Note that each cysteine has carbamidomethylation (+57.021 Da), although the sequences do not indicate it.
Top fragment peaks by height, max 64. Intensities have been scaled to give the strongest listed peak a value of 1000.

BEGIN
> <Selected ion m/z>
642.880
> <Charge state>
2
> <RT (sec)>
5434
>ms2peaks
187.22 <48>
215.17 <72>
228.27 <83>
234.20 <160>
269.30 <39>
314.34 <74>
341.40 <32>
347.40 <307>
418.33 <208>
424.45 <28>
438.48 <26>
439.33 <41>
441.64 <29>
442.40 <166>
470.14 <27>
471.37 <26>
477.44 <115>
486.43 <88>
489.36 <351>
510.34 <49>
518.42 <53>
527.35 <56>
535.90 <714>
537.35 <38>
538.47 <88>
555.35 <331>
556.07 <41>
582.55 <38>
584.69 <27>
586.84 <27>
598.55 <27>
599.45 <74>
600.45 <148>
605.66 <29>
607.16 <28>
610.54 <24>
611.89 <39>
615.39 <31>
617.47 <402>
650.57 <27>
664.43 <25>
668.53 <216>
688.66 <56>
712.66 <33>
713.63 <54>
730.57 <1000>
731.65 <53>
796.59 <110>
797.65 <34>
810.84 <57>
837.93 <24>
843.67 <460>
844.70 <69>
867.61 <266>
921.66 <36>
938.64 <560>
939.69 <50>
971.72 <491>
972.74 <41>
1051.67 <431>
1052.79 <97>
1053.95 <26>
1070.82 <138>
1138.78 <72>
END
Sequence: DVVQLLQAAISK 99%
Modified residues: none
Chemical formula: C57H101N15O18
Backbone bonds with an ion: 10 of 11
Protein's organism: Gallus gallus
Neutral mass: 1283.745 Da
Peak labels:
a2 187.22
b2 215.17
y2 234.20
b3 314.34
y3 347.40
y4 418.33
b4-H2O 424.45
b4 442.40
y9-H2O^2 477.44
y9^2 486.43
y5 489.36
y10^2 535.90
b5-H2O 537.35
b5-NH3 538.47
b5 555.35
y6-H2O 599.45
y6-NH3 600.45
y6 617.47
b6-H2O 650.57
b6 668.53
y7-NH3 713.63
y7 730.57
y7 iso1 731.65
b7 796.59
b7 iso1 797.65
y8 843.67
y8 iso1 844.70
b8 867.61
b9-NH3 921.66
b9 938.64
b9 iso1 939.69
y9 971.72
y9 iso1 972.74
b10 1051.67
y10 1070.82
b11 1138.78

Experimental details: Source species: Gallus gallus. Sperm proteins separated by SDS-PAGE, gel slices reduced, alkylated, trypsin digested; nanoLC (C18, 90 min gradient) on LTQ Orbitrap Velos, positive DDA, CID, triplicate injections. Conditions of this sample: material: spermatozoa. Enzymatic digestion was performed using trypsin. Run on LTQ Orbitrap Velos. Fragment m/z values are accurate only to about 0.5.